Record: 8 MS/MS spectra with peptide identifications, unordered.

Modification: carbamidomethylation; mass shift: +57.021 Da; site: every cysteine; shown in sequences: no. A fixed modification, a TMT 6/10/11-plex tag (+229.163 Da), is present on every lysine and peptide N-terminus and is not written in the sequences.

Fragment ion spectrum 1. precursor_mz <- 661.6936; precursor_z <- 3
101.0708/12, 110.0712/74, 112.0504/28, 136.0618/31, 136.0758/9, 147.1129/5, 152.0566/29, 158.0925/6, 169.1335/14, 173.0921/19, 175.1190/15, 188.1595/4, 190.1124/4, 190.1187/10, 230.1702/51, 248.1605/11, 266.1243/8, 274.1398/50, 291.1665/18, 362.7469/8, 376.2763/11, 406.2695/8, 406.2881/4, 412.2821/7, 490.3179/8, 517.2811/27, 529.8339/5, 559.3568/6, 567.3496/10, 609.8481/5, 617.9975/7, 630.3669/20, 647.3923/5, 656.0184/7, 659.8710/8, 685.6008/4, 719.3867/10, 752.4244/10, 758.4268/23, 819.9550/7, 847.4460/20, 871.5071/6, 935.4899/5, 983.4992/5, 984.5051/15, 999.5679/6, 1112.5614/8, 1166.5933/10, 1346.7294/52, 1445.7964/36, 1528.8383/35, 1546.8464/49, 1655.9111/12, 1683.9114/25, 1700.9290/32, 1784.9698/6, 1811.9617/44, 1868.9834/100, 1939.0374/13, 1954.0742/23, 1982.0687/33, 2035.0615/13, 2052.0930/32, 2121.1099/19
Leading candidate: DTAIQLQHQCALSLR
ID confidence: confident
Error: +1.0 ppm
Cleavages seen: 9 of 14
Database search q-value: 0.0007
From protein: Disks large homolog 5 (DLG5, Q8TDM6)
Organism: Homo sapiens
Peaks accounted for:
101.0708/12 (imm Q), 110.0712/74 (imm H), 112.0504/28 (?), 136.0618/31 (?), 136.0758/9 (?), 147.1129/5 (?), 152.0566/29 (?), 158.0925/6 (y1-NH3), 169.1335/14 (?), 173.0921/19 (?), 175.1190/15 (y1), 188.1595/4 (?), 190.1124/4 (?), 190.1187/10 (?), 230.1702/51 (whole tag), 248.1605/11 (?), 266.1243/8 (?), 274.1398/50 (?), 291.1665/18 (?), 362.7469/8 (?), 376.2763/11 (?), 406.2695/8 (?), 406.2881/4 (?), 412.2821/7 (?), 490.3179/8 (?), 517.2811/27 (b3), 529.8339/5 (?), 559.3568/6 (y5), 567.3496/10 (?), 609.8481/5 (?), 617.9975/7 (?), 630.3669/20 (b4), 647.3923/5 (?), 656.0184/7 (parent-NH3+++), 659.8710/8 (?), 685.6008/4 (?), 719.3867/10 (y6), 752.4244/10 (?), 758.4268/23 (b5), 819.9550/7 (?), 847.4460/20 (y7), 871.5071/6 (b6), 935.4899/5 (?), 983.4992/5 (?), 984.5051/15 (y8), 999.5679/6 (b7), 1112.5614/8 (y9), 1166.5933/10 (?), 1346.7294/52 (?), 1445.7964/36 (?), 1528.8383/35 (?), 1546.8464/49 (?), 1655.9111/12 (?), 1683.9114/25 (?), 1700.9290/32 (?), 1784.9698/6 (?), 1811.9617/44 (?), 1868.9834/100 (?), 1939.0374/13 (?), 1954.0742/23 (?), 1982.0687/33 (?), 2035.0615/13 (?), 2052.0930/32 (?), 2121.1099/19 (?)

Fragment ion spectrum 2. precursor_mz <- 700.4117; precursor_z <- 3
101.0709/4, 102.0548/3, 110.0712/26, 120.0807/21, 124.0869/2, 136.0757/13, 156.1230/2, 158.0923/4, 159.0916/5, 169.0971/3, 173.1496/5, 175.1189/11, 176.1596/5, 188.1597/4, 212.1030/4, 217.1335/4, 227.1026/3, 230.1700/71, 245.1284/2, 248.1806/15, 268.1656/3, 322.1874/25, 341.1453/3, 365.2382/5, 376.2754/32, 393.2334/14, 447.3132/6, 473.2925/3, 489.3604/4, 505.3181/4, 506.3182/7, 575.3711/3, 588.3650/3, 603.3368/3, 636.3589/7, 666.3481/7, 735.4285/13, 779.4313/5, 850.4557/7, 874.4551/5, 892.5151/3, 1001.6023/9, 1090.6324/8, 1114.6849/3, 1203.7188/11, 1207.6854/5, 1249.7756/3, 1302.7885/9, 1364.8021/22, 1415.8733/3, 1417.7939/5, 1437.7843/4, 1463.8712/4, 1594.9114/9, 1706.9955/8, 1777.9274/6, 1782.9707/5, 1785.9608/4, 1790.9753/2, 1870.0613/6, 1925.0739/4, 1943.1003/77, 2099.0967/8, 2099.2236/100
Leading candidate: YLCILKDVMEK
ID confidence: confident
Error: -0.3 ppm
Cleavages seen: 10 of 10
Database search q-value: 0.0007
From protein: Quinone oxidoreductase-like protein 1 (CRYZL1, O95825)
Organism: Homo sapiens
Peaks accounted for:
101.0709/4 (?), 102.0548/3 (imm E), 110.0712/26 (?), 120.0807/21 (?), 124.0869/2 (?), 136.0757/13 (imm Y), 156.1230/2 (?), 158.0923/4 (?), 159.0916/5 (?), 169.0971/3 (?), 173.1496/5 (?), 175.1189/11 (?), 176.1596/5 (?), 188.1597/4 (?), 212.1030/4 (?), 217.1335/4 (?), 227.1026/3 (?), 230.1700/71 (whole tag), 245.1284/2 (?), 248.1806/15 (?), 268.1656/3 (?), 322.1874/25 (?), 341.1453/3 (?), 365.2382/5 (a1), 376.2754/32 (y1), 393.2334/14 (b1), 447.3132/6 (?), 473.2925/3 (?), 489.3604/4 (?), 505.3181/4 (y2), 506.3182/7 (b2), 575.3711/3 (?), 588.3650/3 (?), 603.3368/3 (?), 636.3589/7 (y3), 666.3481/7 (b3), 735.4285/13 (y4), 779.4313/5 (b4), 850.4557/7 (y5), 874.4551/5 (?), 892.5151/3 (b5), 1001.6023/9 (?), 1090.6324/8 (?), 1114.6849/3 (?), 1203.7188/11 (?), 1207.6854/5 (?), 1249.7756/3 (b6), 1302.7885/9 (y7-H2O), 1364.8021/22 (b7), 1415.8733/3 (y8-H2O), 1417.7939/5 (?), 1437.7843/4 (?), 1463.8712/4 (b8), 1594.9114/9 (b9), 1706.9955/8 (y10), 1777.9274/6 (?), 1782.9707/5 (?), 1785.9608/4 (?), 1790.9753/2 (?), 1870.0613/6 (?), 1925.0739/4 (?), 1943.1003/77 (?), 2099.0967/8 (?), 2099.2236/100 (parent)

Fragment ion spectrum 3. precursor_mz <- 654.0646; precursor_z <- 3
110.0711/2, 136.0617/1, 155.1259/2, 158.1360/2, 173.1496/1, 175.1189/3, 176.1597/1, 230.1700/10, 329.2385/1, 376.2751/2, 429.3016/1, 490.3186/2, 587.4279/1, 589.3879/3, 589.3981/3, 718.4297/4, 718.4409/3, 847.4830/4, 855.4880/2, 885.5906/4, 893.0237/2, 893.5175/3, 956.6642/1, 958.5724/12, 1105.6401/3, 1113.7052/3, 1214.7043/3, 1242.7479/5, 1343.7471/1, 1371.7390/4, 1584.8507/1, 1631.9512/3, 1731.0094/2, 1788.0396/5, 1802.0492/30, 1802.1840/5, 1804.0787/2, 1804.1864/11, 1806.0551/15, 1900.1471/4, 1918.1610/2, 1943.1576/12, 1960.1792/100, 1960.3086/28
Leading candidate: VKAQVEEEGKR
ID confidence: probable
Error: -0.1 ppm
Cleavages seen: 6 of 10
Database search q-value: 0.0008
From protein: Envoplakin (EVPL, Q92817)
Organism: Homo sapiens
Peaks accounted for:
110.0711/2 (?), 136.0617/1 (?), 155.1259/2 (?), 158.1360/2 (?), 173.1496/1 (?), 175.1189/3 (y1), 176.1597/1 (?), 230.1700/10 (whole tag), 329.2385/1 (b1), 376.2751/2 (?), 429.3016/1 (?), 490.3186/2 (?), 587.4279/1 (?), 589.3879/3 (?), 589.3981/3 (y3), 718.4297/4 (?), 718.4409/3 (y4), 847.4830/4 (y5), 855.4880/2 (?), 885.5906/4 (b4), 893.0237/2 (?), 893.5175/3 (?), 956.6642/1 (?), 958.5724/12 (?), 1105.6401/3 (?), 1113.7052/3 (b6), 1214.7043/3 (?), 1242.7479/5 (b7), 1343.7471/1 (?), 1371.7390/4 (?), 1584.8507/1 (?), 1631.9512/3 (y10), 1731.0094/2 (?), 1788.0396/5 (?), 1802.0492/30 (?), 1802.1840/5 (?), 1804.0787/2 (?), 1804.1864/11 (?), 1806.0551/15 (?), 1900.1471/4 (?), 1918.1610/2 (?), 1943.1576/12 (?), 1960.1792/100 (parent), 1960.3086/28 (?)

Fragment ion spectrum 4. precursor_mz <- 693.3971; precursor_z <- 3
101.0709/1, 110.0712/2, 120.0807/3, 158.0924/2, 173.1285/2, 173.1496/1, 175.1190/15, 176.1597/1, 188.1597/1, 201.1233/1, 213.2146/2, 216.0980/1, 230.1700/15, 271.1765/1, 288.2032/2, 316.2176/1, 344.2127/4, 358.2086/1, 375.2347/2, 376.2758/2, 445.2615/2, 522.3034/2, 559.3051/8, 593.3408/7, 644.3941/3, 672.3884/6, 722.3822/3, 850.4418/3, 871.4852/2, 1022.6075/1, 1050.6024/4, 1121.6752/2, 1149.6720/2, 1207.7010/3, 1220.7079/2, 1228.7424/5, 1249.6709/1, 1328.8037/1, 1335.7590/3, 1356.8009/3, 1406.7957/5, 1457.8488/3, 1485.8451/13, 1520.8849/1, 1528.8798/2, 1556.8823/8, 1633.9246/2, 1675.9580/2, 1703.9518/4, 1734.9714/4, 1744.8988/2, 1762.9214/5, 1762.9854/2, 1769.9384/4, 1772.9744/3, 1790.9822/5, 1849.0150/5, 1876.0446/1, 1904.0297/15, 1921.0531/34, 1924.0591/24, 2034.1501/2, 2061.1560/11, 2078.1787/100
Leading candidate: NTNIAQKQEAFSIR
ID confidence: confident
Error: +0.4 ppm
Cleavages seen: 13 of 13
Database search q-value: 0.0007
From protein: Desmoplakin (DSP, P15924)
Organism: Homo sapiens
Peaks accounted for:
101.0709/1 (imm Q), 110.0712/2 (?), 120.0807/3 (imm F), 158.0924/2 (y1-NH3), 173.1285/2 (?), 173.1496/1 (?), 175.1190/15 (y1), 176.1597/1 (?), 188.1597/1 (?), 201.1233/1 (?), 213.2146/2 (?), 216.0980/1 (?), 230.1700/15 (whole tag), 271.1765/1 (y2-NH3), 288.2032/2 (y2), 316.2176/1 (a1), 344.2127/4 (b1), 358.2086/1 (y3-NH3), 375.2347/2 (y3), 376.2758/2 (?), 445.2615/2 (b2), 522.3034/2 (y4), 559.3051/8 (b3), 593.3408/7 (y5), 644.3941/3 (a4), 672.3884/6 (b4), 722.3822/3 (y6), 850.4418/3 (y7), 871.4852/2 (b6), 1022.6075/1 (?), 1050.6024/4 (?), 1121.6752/2 (?), 1149.6720/2 (?), 1207.7010/3 (y8), 1220.7079/2 (?), 1228.7424/5 (b7), 1249.6709/1 (?), 1328.8037/1 (a8), 1335.7590/3 (y9), 1356.8009/3 (b8), 1406.7957/5 (y10), 1457.8488/3 (a9), 1485.8451/13 (b9), 1520.8849/1 (?), 1528.8798/2 (a10), 1556.8823/8 (b10), 1633.9246/2 (y12), 1675.9580/2 (a11), 1703.9518/4 (b11), 1734.9714/4 (y13), 1744.8988/2 (?), 1762.9214/5 (?), 1762.9854/2 (a12), 1769.9384/4 (?), 1772.9744/3 (b12-H2O), 1790.9822/5 (b12), 1849.0150/5 (?), 1876.0446/1 (?), 1904.0297/15 (?), 1921.0531/34 (?), 1924.0591/24 (?), 2034.1501/2 (?), 2061.1560/11 (?), 2078.1787/100 (parent)

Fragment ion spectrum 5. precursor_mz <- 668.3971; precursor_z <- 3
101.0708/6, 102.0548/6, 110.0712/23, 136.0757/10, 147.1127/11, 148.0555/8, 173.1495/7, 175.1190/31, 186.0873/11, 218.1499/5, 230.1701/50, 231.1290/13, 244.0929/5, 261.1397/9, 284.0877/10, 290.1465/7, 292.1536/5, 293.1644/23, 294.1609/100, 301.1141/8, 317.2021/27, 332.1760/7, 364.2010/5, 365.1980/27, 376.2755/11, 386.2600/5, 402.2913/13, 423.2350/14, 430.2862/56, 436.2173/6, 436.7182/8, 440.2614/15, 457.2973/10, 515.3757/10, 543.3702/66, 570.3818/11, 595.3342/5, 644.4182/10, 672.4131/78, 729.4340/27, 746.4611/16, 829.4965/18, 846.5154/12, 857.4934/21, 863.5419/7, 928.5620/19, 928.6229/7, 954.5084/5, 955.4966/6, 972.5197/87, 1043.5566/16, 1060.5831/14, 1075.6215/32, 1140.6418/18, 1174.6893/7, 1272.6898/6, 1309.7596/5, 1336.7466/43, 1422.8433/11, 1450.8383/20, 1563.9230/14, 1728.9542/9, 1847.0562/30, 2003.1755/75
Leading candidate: GVALHRPDVYLLPPAR
ID confidence: confident
Error: +0.8 ppm
Cleavages seen: 9 of 15
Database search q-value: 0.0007
Peaks accounted for:
101.0708/6 (?), 102.0548/6 (?), 110.0712/23 (imm H), 136.0757/10 (imm Y), 147.1127/11 (?), 148.0555/8 (?), 173.1495/7 (?), 175.1190/31 (y1), 186.0873/11 (?), 218.1499/5 (?), 230.1701/50 (whole tag), 231.1290/13 (?), 244.0929/5 (?), 261.1397/9 (?), 284.0877/10 (?), 290.1465/7 (?), 292.1536/5 (?), 293.1644/23 (?), 294.1609/100 (?), 301.1141/8 (?), 317.2021/27 (?), 332.1760/7 (?), 364.2010/5 (?), 365.1980/27 (?), 376.2755/11 (?), 386.2600/5 (b2), 402.2913/13 (?), 423.2350/14 (y4-NH3), 430.2862/56 (?), 436.2173/6 (?), 436.7182/8 (?), 440.2614/15 (y4), 457.2973/10 (b3), 515.3757/10 (?), 543.3702/66 (?), 570.3818/11 (b4), 595.3342/5 (?), 644.4182/10 (?), 672.4131/78 (?), 729.4340/27 (?), 746.4611/16 (?), 829.4965/18 (y7), 846.5154/12 (b6-NH3), 857.4934/21 (?), 863.5419/7 (b6), 928.5620/19 (y8), 928.6229/7 (?), 954.5084/5 (?), 955.4966/6 (?), 972.5197/87 (?), 1043.5566/16 (?), 1060.5831/14 (?), 1075.6215/32 (b8), 1140.6418/18 (y10), 1174.6893/7 (b9), 1272.6898/6 (?), 1309.7596/5 (?), 1336.7466/43 (?), 1422.8433/11 (a11), 1450.8383/20 (b11), 1563.9230/14 (b12), 1728.9542/9 (?), 1847.0562/30 (?), 2003.1755/75 (parent)

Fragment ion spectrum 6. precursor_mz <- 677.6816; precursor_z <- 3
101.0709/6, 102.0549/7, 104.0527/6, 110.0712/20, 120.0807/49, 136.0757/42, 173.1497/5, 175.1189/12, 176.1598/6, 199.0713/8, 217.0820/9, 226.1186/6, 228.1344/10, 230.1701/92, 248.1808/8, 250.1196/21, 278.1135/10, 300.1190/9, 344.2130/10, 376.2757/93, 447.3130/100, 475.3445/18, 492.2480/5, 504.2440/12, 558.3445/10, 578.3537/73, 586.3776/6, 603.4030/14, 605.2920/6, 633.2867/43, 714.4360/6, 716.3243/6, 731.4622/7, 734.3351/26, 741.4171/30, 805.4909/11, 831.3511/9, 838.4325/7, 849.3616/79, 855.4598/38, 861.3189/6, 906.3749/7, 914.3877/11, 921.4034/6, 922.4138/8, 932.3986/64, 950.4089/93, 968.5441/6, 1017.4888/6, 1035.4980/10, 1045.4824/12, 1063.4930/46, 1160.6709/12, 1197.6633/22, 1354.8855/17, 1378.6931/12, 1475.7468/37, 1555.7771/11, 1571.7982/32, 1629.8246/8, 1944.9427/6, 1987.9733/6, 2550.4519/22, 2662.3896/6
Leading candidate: NCETDTLINYMAK
ID confidence: confident
Error: +0.6 ppm
Cleavages seen: 12 of 12
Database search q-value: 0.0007
From protein: Protein transport protein Sec24C (SEC24C, P53992)
Organism: Homo sapiens
Peaks accounted for:
101.0709/6 (?), 102.0549/7 (imm E), 104.0527/6 (imm M), 110.0712/20 (?), 120.0807/49 (?), 136.0757/42 (imm Y), 173.1497/5 (?), 175.1189/12 (?), 176.1598/6 (?), 199.0713/8 (int. TD-H2O), 217.0820/9 (int. TD), 226.1186/6 (?), 228.1344/10 (int. IN), 230.1701/92 (whole tag), 248.1808/8 (?), 250.1196/21 (int. NY-CO), 278.1135/10 (int. NY), 300.1190/9 (?), 344.2130/10 (b1), 376.2757/93 (y1), 447.3130/100 (y2), 475.3445/18 (?), 492.2480/5 (?), 504.2440/12 (b2), 558.3445/10 (?), 578.3537/73 (y3), 586.3776/6 (?), 603.4030/14 (?), 605.2920/6 (a3), 633.2867/43 (b3), 714.4360/6 (?), 716.3243/6 (b4-H2O), 731.4622/7 (?), 734.3351/26 (b4), 741.4171/30 (y4), 805.4909/11 (?), 831.3511/9 (b5-H2O), 838.4325/7 (y5-NH3), 849.3616/79 (b5), 855.4598/38 (y5), 861.3189/6 (?), 906.3749/7 (?), 914.3877/11 (?), 921.4034/6 (?), 922.4138/8 (a6), 932.3986/64 (b6-H2O), 950.4089/93 (b6), 968.5441/6 (y6), 1017.4888/6 (?), 1035.4980/10 (a7), 1045.4824/12 (b7-H2O), 1063.4930/46 (b7), 1160.6709/12 (?), 1197.6633/22 (?), 1354.8855/17 (?), 1378.6931/12 (?), 1475.7468/37 (?), 1555.7771/11 (?), 1571.7982/32 (?), 1629.8246/8 (?), 1944.9427/6 (?), 1987.9733/6 (?), 2550.4519/22 (?), 2662.3896/6 (?)

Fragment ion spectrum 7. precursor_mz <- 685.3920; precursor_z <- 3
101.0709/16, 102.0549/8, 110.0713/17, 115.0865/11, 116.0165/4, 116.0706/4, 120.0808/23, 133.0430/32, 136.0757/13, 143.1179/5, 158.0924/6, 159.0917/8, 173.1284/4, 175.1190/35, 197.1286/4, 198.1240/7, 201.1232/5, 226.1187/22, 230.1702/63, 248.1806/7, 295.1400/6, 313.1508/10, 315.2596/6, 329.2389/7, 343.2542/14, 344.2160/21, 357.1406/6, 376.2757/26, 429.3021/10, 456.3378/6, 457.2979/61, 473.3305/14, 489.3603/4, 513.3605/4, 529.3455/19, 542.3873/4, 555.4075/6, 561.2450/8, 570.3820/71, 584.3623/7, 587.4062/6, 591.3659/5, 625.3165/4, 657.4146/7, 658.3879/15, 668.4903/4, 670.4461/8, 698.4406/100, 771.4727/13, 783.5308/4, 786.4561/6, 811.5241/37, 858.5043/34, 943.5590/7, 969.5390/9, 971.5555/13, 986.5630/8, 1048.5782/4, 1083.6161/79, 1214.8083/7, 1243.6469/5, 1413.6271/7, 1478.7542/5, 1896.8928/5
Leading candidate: NLLQLCPQSLEALAVR
ID confidence: confident
Error: -0.7 ppm
Cleavages seen: 12 of 15
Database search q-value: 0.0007
From protein: Connector enhancer of kinase suppressor of ras 1 (CNKSR1, Q969H4)
Organism: Homo sapiens
Peaks accounted for:
101.0709/16 (imm Q), 102.0549/8 (imm E), 110.0713/17 (?), 115.0865/11 (?), 116.0165/4 (?), 116.0706/4 (?), 120.0808/23 (?), 133.0430/32 (imm C(cam)), 136.0757/13 (?), 143.1179/5 (?), 158.0924/6 (y1-NH3), 159.0917/8 (?), 173.1284/4 (int. SL-CO), 175.1190/35 (y1), 197.1286/4 (?), 198.1240/7 (int. PQ-CO), 201.1232/5 (int. SL), 226.1187/22 (int. PQ), 230.1702/63 (whole tag), 248.1806/7 (?), 295.1400/6 (int. PQS-H2O), 313.1508/10 (int. PQS), 315.2596/6 (?), 329.2389/7 (?), 343.2542/14 (?), 344.2160/21 (b1), 357.1406/6 (?), 376.2757/26 (?), 429.3021/10 (a2), 456.3378/6 (?), 457.2979/61 (b2), 473.3305/14 (?), 489.3603/4 (?), 513.3605/4 (?), 529.3455/19 (y5), 542.3873/4 (a3), 555.4075/6 (?), 561.2450/8 (?), 570.3820/71 (b3), 584.3623/7 (?), 587.4062/6 (?), 591.3659/5 (?), 625.3165/4 (?), 657.4146/7 (?), 658.3879/15 (y6), 668.4903/4 (?), 670.4461/8 (a4), 698.4406/100 (b4), 771.4727/13 (y7), 783.5308/4 (a5), 786.4561/6 (?), 811.5241/37 (b5), 858.5043/34 (y8), 943.5590/7 (a6), 969.5390/9 (y9-NH3), 971.5555/13 (b6), 986.5630/8 (y9), 1048.5782/4 (?), 1083.6161/79 (y10), 1214.8083/7 (?), 1243.6469/5 (y11), 1413.6271/7 (?), 1478.7542/5 (?), 1896.8928/5 (?)

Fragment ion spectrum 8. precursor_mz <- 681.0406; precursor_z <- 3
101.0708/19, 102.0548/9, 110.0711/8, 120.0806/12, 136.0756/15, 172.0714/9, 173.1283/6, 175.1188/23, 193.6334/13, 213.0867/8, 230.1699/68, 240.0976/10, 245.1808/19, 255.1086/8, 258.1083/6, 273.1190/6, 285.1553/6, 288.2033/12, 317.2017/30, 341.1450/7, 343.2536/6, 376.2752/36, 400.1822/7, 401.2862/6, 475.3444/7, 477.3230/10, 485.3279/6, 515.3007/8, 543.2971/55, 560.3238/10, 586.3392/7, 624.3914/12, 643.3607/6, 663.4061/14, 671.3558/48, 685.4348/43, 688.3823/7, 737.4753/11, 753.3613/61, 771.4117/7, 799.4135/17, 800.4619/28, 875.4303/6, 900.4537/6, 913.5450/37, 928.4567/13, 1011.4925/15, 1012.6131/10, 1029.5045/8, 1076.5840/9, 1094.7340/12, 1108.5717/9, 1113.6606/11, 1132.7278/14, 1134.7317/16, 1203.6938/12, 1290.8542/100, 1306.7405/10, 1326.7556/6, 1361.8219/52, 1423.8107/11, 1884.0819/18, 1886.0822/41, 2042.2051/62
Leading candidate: SPEQQETVLDGNLIIR
ID confidence: confident
Error: -2.7 ppm
Cleavages seen: 12 of 15
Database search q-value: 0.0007
From protein: Inter-alpha-trypsin inhibitor heavy chain H4 (ITIH4, Q14624)
Organism: Homo sapiens
Peaks accounted for:
101.0708/19 (imm Q), 102.0548/9 (imm E), 110.0711/8 (?), 120.0806/12 (?), 136.0756/15 (?), 172.0714/9 (?), 173.1283/6 (?), 175.1188/23 (y1), 193.6334/13 (?), 213.0867/8 (?), 230.1699/68 (whole tag), 240.0976/10 (?), 245.1808/19 (?), 255.1086/8 (?), 258.1083/6 (?), 273.1190/6 (?), 285.1553/6 (int. GNL), 288.2033/12 (y2), 317.2017/30 (b1), 341.1450/7 (?), 343.2536/6 (?), 376.2752/36 (?), 400.1822/7 (int. LDGN), 401.2862/6 (y3), 475.3444/7 (?), 477.3230/10 (?), 485.3279/6 (?), 515.3007/8 (a3), 543.2971/55 (b3), 560.3238/10 (?), 586.3392/7 (?), 624.3914/12 (?), 643.3607/6 (a4), 663.4061/14 (?), 671.3558/48 (b4), 685.4348/43 (y6), 688.3823/7 (?), 737.4753/11 (?), 753.3613/61 (?), 771.4117/7 (?), 799.4135/17 (b5), 800.4619/28 (y7), 875.4303/6 (?), 900.4537/6 (?), 913.5450/37 (y8), 928.4567/13 (b6), 1011.4925/15 (b7-H2O), 1012.6131/10 (y9), 1029.5045/8 (b7), 1076.5840/9 (?), 1094.7340/12 (?), 1108.5717/9 (?), 1113.6606/11 (y10), 1132.7278/14 (?), 1134.7317/16 (?), 1203.6938/12 (?), 1290.8542/100 (?), 1306.7405/10 (?), 1326.7556/6 (?), 1361.8219/52 (?), 1423.8107/11 (?), 1884.0819/18 (?), 1886.0822/41 (?), 2042.2051/62 (?)

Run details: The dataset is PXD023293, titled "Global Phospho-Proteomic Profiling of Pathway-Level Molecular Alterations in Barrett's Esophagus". Origin (species): Homo sapiens. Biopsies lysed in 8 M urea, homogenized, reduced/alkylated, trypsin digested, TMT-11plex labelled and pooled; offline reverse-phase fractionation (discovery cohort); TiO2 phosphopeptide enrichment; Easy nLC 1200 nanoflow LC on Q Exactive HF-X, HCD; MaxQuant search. Enzymatic digestion was performed using trypsin. The instrument was Q Exactive HF-X. Fragment m/z values are singly charged equivalents where a charge could be assigned, and as recorded otherwise.